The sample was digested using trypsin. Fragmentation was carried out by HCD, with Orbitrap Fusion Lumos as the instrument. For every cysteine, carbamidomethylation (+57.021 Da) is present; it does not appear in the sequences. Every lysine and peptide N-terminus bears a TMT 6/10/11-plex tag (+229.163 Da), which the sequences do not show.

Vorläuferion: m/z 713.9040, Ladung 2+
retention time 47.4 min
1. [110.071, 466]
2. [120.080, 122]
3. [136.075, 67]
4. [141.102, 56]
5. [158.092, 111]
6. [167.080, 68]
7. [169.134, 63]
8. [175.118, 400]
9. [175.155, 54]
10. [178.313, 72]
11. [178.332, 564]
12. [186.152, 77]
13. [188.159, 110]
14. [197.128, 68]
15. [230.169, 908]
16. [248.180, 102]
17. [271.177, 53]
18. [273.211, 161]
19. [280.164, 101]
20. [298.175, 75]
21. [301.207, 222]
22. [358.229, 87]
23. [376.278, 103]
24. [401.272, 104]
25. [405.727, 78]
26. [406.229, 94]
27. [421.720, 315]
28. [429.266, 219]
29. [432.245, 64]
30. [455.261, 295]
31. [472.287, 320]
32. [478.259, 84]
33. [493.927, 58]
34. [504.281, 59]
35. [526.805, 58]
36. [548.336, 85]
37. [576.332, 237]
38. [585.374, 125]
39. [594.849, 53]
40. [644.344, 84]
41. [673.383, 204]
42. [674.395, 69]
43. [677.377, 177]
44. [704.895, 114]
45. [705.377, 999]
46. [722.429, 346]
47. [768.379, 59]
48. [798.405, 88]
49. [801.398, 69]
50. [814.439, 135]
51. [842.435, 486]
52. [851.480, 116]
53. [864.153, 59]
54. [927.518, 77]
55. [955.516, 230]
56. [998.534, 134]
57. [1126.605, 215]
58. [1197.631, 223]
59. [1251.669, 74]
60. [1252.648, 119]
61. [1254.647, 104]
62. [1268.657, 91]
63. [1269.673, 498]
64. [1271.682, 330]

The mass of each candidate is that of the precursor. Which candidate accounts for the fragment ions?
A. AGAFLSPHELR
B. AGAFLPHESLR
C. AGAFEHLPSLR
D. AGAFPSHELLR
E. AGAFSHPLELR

Choice C, AGAFEHLPSLR. Ion types: b and y; matched: 8 for A, 9 for B, 16 for C, 9 for D and 8 for E.

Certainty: 0.99
Interpreted peaks: immonium H at 110.071, immonium F at 120.080, y1-NH3 at 158.092, y1 at 175.118, whole tag at 230.169, y2-NH3 at 271.177, a1 at 273.211, internal-LPS-H2O at 280.164, internal-LPS at 298.175, b1 at 301.207, b2 at 358.229, a3 at 401.272, b6++ at 421.720, b3 at 429.266, y4-NH3 at 455.261, y4 at 472.287, b7++ at 478.259, a4 at 548.336, b4 at 576.332, y5 at 585.374, a5 at 677.377, p-H2O++ at 704.895, b5 at 705.377, y6 at 722.429, a6 at 814.439, b6 at 842.435, y7 at 851.480, a7 at 927.518, b7 at 955.516, y8 at 998.534, y10 at 1126.605